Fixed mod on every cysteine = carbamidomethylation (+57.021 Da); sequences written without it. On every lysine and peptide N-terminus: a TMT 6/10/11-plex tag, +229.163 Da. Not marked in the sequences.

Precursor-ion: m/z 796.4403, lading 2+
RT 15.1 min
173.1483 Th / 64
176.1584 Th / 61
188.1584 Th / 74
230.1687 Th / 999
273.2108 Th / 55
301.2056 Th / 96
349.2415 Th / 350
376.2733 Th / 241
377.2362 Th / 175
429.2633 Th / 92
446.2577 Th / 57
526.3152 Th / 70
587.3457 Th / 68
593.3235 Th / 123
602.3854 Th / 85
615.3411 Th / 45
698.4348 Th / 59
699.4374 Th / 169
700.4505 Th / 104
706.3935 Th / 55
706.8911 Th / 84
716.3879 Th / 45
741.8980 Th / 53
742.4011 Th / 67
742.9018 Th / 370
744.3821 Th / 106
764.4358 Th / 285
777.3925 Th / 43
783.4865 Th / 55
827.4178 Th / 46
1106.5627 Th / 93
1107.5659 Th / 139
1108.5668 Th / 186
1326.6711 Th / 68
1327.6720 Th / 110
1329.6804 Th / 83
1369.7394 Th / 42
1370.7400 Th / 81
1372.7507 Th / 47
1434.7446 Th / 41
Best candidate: TWIQQSENK
How sure: likely, 70%
Competing matches: AQWEM[Oxidation]PQVK with an M+1 precursor [unlikely, 5%]
Another sequence also explains some of the peaks.
Precursor neutral mass: 1590.866 Da
Peaks accounted for for the leading candidate: 230.17 (cleaved tag); 376.27 (y1); 602.39 (a3); 706.39 (y4)

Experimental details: They suggest casein labelled with tandem mass tags (TMT) and measured in four runs, possibly as a method or standard test. Proteolytic enzyme: trypsin. How were the ions fragmented? By HCD.